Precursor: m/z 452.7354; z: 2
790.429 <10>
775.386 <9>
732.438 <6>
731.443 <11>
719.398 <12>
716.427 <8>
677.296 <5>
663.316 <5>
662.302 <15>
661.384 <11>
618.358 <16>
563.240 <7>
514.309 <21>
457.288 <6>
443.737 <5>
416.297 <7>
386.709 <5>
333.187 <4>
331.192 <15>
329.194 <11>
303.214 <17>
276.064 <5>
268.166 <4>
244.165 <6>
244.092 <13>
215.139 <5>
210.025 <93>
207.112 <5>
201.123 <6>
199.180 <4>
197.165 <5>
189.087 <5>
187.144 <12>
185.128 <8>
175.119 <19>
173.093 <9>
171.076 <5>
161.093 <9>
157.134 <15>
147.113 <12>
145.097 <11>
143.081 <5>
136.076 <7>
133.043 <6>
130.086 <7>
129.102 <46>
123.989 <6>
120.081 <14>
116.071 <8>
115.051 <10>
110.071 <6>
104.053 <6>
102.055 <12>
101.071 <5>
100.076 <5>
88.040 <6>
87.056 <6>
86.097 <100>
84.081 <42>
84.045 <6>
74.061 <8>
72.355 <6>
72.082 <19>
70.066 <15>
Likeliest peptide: GGEFGKGPR (0.99)
PTMs: none | Molecular formula: C39H61N13O12 | Calculated monoisotopic mass: 903.4563 Da | Intensity explained: 28% | Bond coverage: 6 of 8 | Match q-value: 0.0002 | Order not fixed by the main ion series: G7-P8
Fragment assignments:
ion	m/z
y1 +R	175.119
y3 +GP	329.194
y4 +K	457.288
y5 +G	514.309
y6 +F	661.384
y6²⁺	331.192
y7 +E	790.429
b2 +GG	115.051
b3 +E	244.092
y7-H2O²⁺	386.709
a2	87.056
p-H2O²⁺	443.737
imm P	70.066
imm E-H2O	84.045
imm K-NH3	84.081
imm E	102.055
imm F	120.081

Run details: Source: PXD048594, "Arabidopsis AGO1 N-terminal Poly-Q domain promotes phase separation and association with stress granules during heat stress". Organism: Arabidopsis thaliana. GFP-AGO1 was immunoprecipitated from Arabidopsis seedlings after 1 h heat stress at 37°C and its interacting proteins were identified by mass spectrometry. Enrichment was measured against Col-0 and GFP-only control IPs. Experimental condition: material: seedlings, GFP immunoprecipitate. Proteins were cut into peptides with trypsin. Acquisition was done on Q Exactive Plus.